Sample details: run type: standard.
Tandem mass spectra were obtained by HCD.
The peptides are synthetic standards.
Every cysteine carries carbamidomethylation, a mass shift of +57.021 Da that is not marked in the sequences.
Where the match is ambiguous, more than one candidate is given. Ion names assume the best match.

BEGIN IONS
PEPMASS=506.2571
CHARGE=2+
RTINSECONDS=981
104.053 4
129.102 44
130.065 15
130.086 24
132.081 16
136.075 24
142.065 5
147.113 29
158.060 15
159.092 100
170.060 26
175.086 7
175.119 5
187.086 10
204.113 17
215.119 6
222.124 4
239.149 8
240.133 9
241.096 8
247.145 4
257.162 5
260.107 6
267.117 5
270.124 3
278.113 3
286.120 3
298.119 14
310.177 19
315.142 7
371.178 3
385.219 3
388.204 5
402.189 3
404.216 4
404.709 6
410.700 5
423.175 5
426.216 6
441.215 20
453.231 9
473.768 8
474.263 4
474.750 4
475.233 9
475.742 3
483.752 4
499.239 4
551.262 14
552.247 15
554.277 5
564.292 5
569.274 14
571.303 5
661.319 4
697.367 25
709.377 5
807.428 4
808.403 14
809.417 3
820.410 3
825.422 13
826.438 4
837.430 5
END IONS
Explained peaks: {"147.113": "y1", "310.177": "y2", "441.215": "y3", "569.274": "y4", "697.367": "y5", "825.422": "y6", "315.142": "b2", "571.303": "b4", "129.102": "y1-H2O", "130.086": "y1-NH3", "551.262": "y4-H2O", "552.247": "y4-NH3", "808.403": "y6-NH3", "404.709": "y6-NH3++", "298.119": "b2-NH3", "426.216": "b3-NH3", "554.277": "b4-NH3", "257.162": "int QK", "260.107": "int QM", "385.219": "int QKQ", "104.053": "imm. M", "136.075": "imm. Y", "159.092": "imm. W"}
Peptide candidates:
* WQKQMYK, 99%
Modifications: none; Chemical formula: C47H70N12O11S; Intensity explained: 60%; Observed mass: 1010.500 Da